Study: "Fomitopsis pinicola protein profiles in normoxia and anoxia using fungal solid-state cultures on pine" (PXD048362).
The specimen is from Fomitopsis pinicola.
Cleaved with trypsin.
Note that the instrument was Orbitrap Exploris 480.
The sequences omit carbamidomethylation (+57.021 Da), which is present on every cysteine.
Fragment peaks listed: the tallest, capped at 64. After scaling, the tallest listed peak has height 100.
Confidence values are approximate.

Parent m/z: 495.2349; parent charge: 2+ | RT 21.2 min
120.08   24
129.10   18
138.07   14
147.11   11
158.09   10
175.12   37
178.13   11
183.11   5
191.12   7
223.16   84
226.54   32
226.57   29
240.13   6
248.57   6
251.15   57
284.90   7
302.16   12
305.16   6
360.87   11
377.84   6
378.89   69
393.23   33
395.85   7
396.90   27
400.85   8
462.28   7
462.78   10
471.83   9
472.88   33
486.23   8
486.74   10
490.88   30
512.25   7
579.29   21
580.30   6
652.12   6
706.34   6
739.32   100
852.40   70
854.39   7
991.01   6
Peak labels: 175.12 = y1; 393.23 = y3; 579.29 = y5; 739.32 = y6; 852.40 = y7; 251.15 = b2; 158.09 = y1-NH3; 305.16 = y2-NH3; 223.16 = a2; 486.23 = p-H2O 2+; 120.08 = imm. F
Proposed sequence: HLCADAFR (99%)
Formula: C42H64N14O12S
Monoisotopic mass: 988.4549 Da
Mass error: +0.4 ppm
Share of listed intensity explained: 52%
Cleavages seen: 5 of 7
Protein match: Metallo-dependent hydrolase (DAEQUDRAFT_746782, A0A165MRY3)